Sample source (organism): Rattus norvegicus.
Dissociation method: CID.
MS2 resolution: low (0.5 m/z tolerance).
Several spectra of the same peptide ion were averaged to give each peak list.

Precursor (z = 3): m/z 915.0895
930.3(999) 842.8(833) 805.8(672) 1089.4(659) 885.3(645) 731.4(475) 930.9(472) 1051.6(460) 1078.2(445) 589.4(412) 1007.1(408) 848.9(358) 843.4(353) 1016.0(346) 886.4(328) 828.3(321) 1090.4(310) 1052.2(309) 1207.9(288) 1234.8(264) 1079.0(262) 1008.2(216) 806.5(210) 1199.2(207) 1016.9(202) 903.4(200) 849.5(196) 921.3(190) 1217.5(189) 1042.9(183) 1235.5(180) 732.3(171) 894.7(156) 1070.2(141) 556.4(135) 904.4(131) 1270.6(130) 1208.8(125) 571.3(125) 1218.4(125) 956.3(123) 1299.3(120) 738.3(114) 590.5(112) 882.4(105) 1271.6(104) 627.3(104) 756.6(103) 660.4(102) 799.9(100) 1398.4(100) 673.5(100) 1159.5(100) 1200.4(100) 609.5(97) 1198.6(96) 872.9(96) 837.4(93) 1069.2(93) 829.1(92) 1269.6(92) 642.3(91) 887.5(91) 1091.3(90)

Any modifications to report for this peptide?
None to report.

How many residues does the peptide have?
Number of residues: 27.

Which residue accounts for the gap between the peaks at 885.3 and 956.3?
The match is alanine (A): gap 71.0, residue mass 71.0.

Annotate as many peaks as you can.
589.4 [y(5)]; 660.4 [y(6) +A]; 731.4 [y(7) +A]; 903.4 [y(9) +GD]; 1089.4 [y(11) +GE]; 1217.5 [y(12) +K]; 609.5 [y(12)²⁺]; 673.5 [y(13)²⁺ +K]; 894.7 [y(17)²⁺]; 930.3 [y(18)²⁺ +A]; 1016.0 [y(20)²⁺ +GD]; 1051.6 [y(21)²⁺ +A]; 1159.5 [y(23)²⁺ +SK]; 1207.9 [y(24)²⁺ +P]; 805.8 [y(24)³⁺]; 642.3 [b(6)]; 885.3 [b(9) +AGD]; 956.3 [b(10) +A]; 1269.6 [b(13) +PSE]; 1398.4 [b(14) +E]; 828.3 [b(16)²⁺ +KK]; 1007.1 [b(20)²⁺]; 1078.2 [b(22)²⁺ +AA]; 1234.8 [b(25)²⁺ +PSE]; 1299.3 [b(26)²⁺ +E]; 1069.2 [b(22)-H2O²⁺]; 590.5 [y(5) isotope]; 732.3 [y(7) isotope]; 886.4 [b(9) isotope]; 904.4 [y(9) isotope]; 1090.4 [y(11) isotope]; 1218.4 [y(12) isotope]

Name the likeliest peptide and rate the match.
AEEPSKAGDAPSEEKKGEGDAAPSEEK (very high, 99%)

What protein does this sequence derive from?
Neuromodulin (Gap43, P07936), residues 99 to 125.

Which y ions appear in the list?
y5, y6, y7, y9, y11, y12, y13, y17, y18, y20, y21, y23 and y24.

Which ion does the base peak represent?
The peak at m/z 930.3 is y(18)²⁺: the last 18 residues (APSEEKKGEGDAAPSEEK), charge 2+.